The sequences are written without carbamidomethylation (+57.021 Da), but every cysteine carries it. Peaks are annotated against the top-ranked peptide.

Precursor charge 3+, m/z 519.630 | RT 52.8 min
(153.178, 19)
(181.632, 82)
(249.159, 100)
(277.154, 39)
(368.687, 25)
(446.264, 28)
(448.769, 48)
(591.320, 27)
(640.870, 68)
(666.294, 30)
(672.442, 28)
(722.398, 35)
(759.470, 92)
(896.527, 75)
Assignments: {"446.264": "y4", "672.442": "y6 +II", "759.470": "y7 +S", "896.527": "y8 +H", "448.769": "y8^2", "640.870": "y12^2", "722.398": "y13^2 +Y", "277.154": "b2 +LY", "249.159": "a2"}
Proposed sequence: LYVDAVHSIIALSR
Confidence in the match: very likely, 90%
Alternative assignments: none
Chemical formula: C71H117N19O20
Calculated mass: 1555.8722 Da
Intensity explained: 74%
Protein: Nucleoporin NUP84 (NUP84, P52891)
Residues: 522-535
Species: Saccharomyces cerevisiae
Precursor neutral mass: 1555.868 Da
Order not fixed by the main ion series: V3-V6, A11-R14

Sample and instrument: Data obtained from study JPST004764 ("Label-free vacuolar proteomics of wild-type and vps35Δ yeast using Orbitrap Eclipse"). Derived from Saccharomyces cerevisiae. The sample: strain: BY4741; material: isolated vacuoles; genotype: vps35 deletion; time: stationary phase. The protease used was trypsin. Instrument: Orbitrap Eclipse; fragmentation: HCD.